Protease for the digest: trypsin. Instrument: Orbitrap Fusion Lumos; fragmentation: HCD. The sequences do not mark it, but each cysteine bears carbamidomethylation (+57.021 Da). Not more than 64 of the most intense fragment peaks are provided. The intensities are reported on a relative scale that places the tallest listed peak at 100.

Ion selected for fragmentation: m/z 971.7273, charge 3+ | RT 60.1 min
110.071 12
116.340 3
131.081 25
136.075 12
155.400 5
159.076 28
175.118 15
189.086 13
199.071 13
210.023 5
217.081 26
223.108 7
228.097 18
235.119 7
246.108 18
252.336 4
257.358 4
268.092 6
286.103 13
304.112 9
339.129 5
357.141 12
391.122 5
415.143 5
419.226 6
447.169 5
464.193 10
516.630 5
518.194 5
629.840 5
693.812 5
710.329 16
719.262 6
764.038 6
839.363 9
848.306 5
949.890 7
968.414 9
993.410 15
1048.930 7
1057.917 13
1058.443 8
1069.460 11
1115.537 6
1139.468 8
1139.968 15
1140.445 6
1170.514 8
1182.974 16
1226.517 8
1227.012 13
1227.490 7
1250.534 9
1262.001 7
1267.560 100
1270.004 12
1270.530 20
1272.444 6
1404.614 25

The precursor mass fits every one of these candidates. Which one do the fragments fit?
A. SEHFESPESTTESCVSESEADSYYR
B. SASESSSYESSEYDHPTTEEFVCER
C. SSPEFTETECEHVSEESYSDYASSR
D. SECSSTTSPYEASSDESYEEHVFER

Option: B; peptide: SASESSSYESSEYDHPTTEEFVCER.

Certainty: almost certain, 99%
Fragment assignments: 110.071 = imm. H, 131.081 = a2+, 136.075 = imm. Y, 159.076 = b2+, 175.118 = y1+, 189.086 = int. SE-CO, 199.071 = int. SE-H2O, 217.081 = int. SE, 228.097 = b3-H2O+, 235.119 = int. HP, 246.108 = b3+, 286.103 = int. SES-H2O, 304.112 = int. SES, 357.141 = b4-H2O+, 447.169 = y3-NH3+, 464.193 = y3+, 693.812 = y11-H2O++, 710.329 = y5+, 839.363 = y6+, 949.890 = y15++, 968.414 = y7+, 993.410 = y16++, 1048.930 = y17-H2O++, 1057.917 = y17++, 1069.460 = y8+, 1139.468 = y18++, 1139.968 = y18++ M+1, 1170.514 = y9+, 1182.974 = y19++, 1226.517 = y20++, 1227.012 = y20++ M+1, 1250.534 = y10-NH3+, 1267.560 = y10+, 1270.004 = y21++, 1404.614 = y11+